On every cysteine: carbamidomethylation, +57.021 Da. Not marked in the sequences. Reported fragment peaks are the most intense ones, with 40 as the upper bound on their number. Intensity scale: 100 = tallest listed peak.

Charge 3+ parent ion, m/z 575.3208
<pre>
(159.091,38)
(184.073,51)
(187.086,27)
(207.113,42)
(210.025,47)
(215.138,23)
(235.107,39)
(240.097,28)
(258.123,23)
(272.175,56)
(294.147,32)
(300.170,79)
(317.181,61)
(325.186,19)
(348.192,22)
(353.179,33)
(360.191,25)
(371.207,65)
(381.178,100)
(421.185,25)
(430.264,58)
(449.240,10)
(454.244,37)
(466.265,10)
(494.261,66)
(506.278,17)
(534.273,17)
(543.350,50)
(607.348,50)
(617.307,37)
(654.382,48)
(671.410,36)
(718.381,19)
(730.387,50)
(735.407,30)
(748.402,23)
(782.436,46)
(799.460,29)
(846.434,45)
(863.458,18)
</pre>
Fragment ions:
- y2, 294.147
- y3, 381.178
- y4, 494.261
- y5, 607.348
- y6, 735.407
- y7, 863.458
- b2, 300.170
- b3, 371.207
- b4, 534.273
- b6, 748.402
- y3-CH4SO, 317.181
- y4-CH4SO, 430.264
- y5-CH4SO, 543.350
- y6-CH4SO, 671.410
- y6-NH3, 718.381
- y7-CH4SO, 799.460
- y7-NH3, 846.434
- b6-H2O, 730.387
- a2, 272.175
- a4, 506.278
- internal AY-CO, 207.113
- internal LT, 215.138
- internal AY, 235.107
- internal WA, 258.123
- internal AYL, 348.192
- internal WAY, 421.185
- internal AYLT, 449.240
- immonium W, 159.091
Suggested sequence: LWAYLTIQQLLSM[Oxidation]K
Probability correct: 99%
Calculated mass: 1722.9379 Da
Mass error: +1.6 ppm
Matched intensity: 73%
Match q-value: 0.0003
Protein: Inter-alpha-trypsin inhibitor heavy chain H3 (LOC106565822, A0A1S3LD30)
Residues: 567-580
Protein's organism: Salmo salar
Observed mass: 1722.941 Da
Stretches of unproven order: L1-W2, L5-T6, M13-K14

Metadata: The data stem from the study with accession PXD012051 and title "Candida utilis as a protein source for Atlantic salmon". The sample was taken from Salmo salar. Digestion enzyme: trypsin. Source instrument: Q Exactive.